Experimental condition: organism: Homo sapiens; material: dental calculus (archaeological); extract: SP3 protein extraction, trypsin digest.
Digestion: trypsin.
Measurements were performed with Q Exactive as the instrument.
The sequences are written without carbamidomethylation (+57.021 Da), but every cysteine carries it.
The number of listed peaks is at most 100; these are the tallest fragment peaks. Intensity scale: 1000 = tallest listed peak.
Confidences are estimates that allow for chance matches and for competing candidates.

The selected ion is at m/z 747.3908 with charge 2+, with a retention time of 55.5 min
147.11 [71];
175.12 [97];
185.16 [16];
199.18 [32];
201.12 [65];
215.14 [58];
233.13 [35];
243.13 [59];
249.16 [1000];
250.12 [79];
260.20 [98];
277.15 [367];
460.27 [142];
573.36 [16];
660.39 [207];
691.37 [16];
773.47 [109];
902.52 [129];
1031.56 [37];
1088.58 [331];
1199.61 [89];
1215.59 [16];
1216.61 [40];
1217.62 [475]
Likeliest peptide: YLEGEELSIAEIK
Match probability: 0.50
Other candidates: YLEGEELSIAELK 0.50
These differ only by I and L, which have the same mass.
Observed mass: 1492.767 Da
Peaks accounted for for the leading candidate: 147.11 y1 +K | 260.20 y2 +I | 460.27 y4 +AE | 573.36 y5 +I | 660.39 y6 +S | 773.47 y7 +L | 902.52 y8 +E | 1031.56 y9 +E | 1088.58 y10 +G | 1217.62 y11 +E | 277.15 b2 +YL | 1199.61 y11-H2O | 249.16 a2 | 201.12 internal-LS | 215.14 internal-LE-CO | 243.13 internal-LE